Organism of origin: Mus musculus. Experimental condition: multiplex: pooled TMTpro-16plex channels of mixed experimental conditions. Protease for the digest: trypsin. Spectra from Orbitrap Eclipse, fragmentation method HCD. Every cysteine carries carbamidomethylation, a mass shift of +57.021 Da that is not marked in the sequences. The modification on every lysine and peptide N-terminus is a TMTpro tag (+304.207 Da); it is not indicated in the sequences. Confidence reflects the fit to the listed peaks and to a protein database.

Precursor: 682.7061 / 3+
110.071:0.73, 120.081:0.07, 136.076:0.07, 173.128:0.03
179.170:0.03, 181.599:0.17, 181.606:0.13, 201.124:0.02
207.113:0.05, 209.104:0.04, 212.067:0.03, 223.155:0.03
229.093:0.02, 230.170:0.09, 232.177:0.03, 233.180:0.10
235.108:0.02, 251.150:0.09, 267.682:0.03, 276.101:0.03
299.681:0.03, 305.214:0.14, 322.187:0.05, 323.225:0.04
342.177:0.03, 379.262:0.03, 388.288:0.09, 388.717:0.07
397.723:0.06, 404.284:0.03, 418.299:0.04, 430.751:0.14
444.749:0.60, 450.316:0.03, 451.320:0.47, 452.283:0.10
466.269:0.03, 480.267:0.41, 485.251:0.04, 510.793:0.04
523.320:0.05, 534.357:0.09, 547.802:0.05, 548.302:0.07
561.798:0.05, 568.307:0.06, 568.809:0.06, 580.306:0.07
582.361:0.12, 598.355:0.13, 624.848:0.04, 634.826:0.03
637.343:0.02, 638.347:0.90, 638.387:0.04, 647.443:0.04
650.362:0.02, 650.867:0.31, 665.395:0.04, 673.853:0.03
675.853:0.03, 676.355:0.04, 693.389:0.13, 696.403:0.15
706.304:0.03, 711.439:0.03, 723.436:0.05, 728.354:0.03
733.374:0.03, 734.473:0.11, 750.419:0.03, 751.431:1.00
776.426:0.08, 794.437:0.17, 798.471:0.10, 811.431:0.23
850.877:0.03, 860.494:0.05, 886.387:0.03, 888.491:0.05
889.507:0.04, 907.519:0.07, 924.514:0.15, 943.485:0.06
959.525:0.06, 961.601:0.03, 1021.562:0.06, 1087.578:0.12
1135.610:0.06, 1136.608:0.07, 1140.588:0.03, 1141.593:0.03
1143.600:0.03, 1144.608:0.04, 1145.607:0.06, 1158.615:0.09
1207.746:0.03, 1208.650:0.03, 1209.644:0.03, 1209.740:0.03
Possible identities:
#1 FADLHAYLDNMK [0.99]
Monoisotopic mass: 2045.0901 Da
Error: +3.1 ppm
Share of listed intensity explained: 61%
Bonds covered: 11 of 11
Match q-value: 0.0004
Organism: Mus musculus
Precursor neutral mass: 2045.096 Da
Termini: one end was not made by the enzyme
Order taken from the database: none
Fragment assignments: 110.071 immonium H, 120.081 immonium F, 136.076 immonium Y, 207.113 internal AY-CO, 209.104 internal HA, 223.155 internal LH-CO, 235.108 internal AY, 251.150 internal LH, 305.214 whole tag, 322.187 internal LHA, 444.749 b5(2+), 451.320 y1, 452.283 b1, 480.267 b6(2+), 485.251 internal LHAY, 523.320 b2, 561.798 b7(2+), 582.361 y2, 638.347 b3, 675.853 b9(2+), 676.355 b9(2+) M+1, 696.403 y3, 723.436 a4, 751.431 b4, 811.431 y4, 860.494 a5, 888.491 b5, 924.514 y5, 959.525 b6, 1087.578 y6, 1141.593 y7-NH3, 1158.615 y7